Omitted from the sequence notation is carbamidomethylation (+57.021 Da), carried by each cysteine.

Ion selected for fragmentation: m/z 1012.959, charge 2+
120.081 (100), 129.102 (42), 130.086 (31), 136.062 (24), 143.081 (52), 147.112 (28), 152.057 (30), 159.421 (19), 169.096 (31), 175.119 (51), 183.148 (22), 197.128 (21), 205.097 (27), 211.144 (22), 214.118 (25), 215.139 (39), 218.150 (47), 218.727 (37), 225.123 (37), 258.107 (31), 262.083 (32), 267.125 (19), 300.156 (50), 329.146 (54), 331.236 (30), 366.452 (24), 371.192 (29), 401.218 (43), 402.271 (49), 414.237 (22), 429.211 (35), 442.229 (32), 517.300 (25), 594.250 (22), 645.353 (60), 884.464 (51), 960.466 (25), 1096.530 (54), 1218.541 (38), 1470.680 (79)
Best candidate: ELGFM[+15.9949]NVEEAEDGADALAK
ID confidence: 99%
Modifications: oxidation on M5 | Share of listed intensity explained: 52% | Taxon: Proteus mirabilis | Observed mass: 2023.903 Da
Marked peaks:
120.081 100 imm F
129.102 42 y1-18
130.086 31 y1-17
136.062 24 n/a
143.081 52 n/a
147.112 28 y1
152.057 30 n/a
159.421 19 n/a
169.096 31 n/a
175.119 51 n/a
183.148 22 n/a
197.128 21 n/a
205.097 27 int. GF
211.144 22 n/a
214.118 25 n/a
215.139 39 a2
218.150 47 y2
218.727 37 n/a
225.123 37 b2-18
258.107 31 int. ADA
262.083 32 int. M[+15.9949]N
267.125 19 n/a
300.156 50 b3
329.146 54 n/a
331.236 30 y3
366.452 24 n/a
371.192 29 int. ADAL
401.218 43 n/a
402.271 49 y4
414.237 22 n/a
429.211 35 b4-18
442.229 32 n/a
517.300 25 y5
594.250 22 b5
645.353 60 y7
884.464 51 n/a
960.466 25 y10
1096.530 54 n/a
1218.541 38 y12
1470.680 79 n/a
Another precursor seems to contribute: AAADLISGETPDYQYLAAR [z=2] - b2 143.081, y1 175.119, b3 214.118, b4 329.146, b5 442.229, y7 884.464, y13 1470.680

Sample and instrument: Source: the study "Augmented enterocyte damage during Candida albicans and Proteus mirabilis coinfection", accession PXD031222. Organisms in this study: Candida albicans and Proteus mirabilis HI4320. Sample conditions: strain: HI4320; medium: KBM cell culture medium; treatment: none (unconditioned medium); time: 5 h. Peptides were produced with trypsin as the protease. The mass spectrometer was Q Exactive HF.